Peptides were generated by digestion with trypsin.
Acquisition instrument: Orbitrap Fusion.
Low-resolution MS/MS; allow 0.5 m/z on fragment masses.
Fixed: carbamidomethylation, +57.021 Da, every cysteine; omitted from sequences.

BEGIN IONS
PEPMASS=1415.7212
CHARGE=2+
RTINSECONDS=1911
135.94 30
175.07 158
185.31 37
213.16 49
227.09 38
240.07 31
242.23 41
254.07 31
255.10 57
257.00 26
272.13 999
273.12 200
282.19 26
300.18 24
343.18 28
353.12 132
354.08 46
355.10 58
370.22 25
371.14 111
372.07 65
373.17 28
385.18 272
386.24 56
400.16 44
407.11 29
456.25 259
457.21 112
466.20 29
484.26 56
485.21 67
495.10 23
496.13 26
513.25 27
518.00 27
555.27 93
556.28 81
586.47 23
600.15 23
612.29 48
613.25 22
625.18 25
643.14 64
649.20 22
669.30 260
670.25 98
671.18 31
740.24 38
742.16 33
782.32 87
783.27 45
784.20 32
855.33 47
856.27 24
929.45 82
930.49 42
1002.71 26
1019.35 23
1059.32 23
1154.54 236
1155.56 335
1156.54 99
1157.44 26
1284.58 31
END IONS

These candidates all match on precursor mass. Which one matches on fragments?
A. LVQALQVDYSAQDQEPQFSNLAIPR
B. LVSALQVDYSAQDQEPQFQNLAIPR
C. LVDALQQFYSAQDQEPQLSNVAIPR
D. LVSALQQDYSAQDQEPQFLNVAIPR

D (LVSALQQDYSAQDQEPQFLNVAIPR). Matches among the b and y ions: 5 for A, 10 for B, 7 for C and 16 for D.

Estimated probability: 99%
Peak assignments:
- imm Y, 135.94
- y1, 175.07
- b2, 213.16
- y2-18, 254.07
- y2-17, 255.10
- y2 or a3, 272.13
- b3-18, 282.19
- b3, 300.18
- a4, 343.18
- b4-18, 353.12
- b4, 371.14
- y3, 385.18
- y3 M+1, 386.24
- y4, 456.25
- b5-18, 466.20
- b5, 484.26
- y5, 555.27
- b6, 612.29
- b6 M+1, 613.25
- y6, 669.30
- y6 M+1, 670.25
- b7, 740.24
- y7, 782.32
- y7 M+1, 783.27
- b8, 855.33
- b8 M+1, 856.27
- y8, 929.45
- y8 M+1, 930.49
- y10, 1154.54